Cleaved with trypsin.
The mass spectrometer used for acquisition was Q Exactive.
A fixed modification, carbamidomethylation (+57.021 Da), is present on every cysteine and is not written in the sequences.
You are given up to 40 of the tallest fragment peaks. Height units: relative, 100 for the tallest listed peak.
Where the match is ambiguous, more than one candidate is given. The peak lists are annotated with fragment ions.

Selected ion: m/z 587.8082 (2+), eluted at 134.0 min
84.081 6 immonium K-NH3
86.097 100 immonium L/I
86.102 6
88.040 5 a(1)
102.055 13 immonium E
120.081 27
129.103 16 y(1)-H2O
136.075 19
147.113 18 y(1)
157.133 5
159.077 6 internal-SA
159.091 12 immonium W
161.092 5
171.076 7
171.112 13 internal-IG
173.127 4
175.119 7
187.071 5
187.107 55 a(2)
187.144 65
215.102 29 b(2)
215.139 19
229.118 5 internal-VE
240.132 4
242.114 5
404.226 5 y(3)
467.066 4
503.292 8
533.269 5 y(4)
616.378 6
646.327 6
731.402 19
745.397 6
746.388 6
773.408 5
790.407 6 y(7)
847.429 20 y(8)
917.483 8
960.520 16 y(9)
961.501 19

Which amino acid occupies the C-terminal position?
K, that is, lysine.

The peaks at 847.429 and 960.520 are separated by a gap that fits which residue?
They sit 113.091 apart, and that matches leucine or isoleucine (L/I) (residue mass 113.084).

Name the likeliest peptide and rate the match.
DVIGSAVEWAK (99%)

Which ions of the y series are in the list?
y1, y3, y4, y7, y8 and y9.

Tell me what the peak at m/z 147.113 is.
The peak at m/z 147.113 comes from y(1), that is, the last residue (K), charge 1+.

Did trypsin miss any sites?
No missed cleavages.

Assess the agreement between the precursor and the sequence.
Referenced to the computed m/z of 587.8088, the error is -1.0 ppm.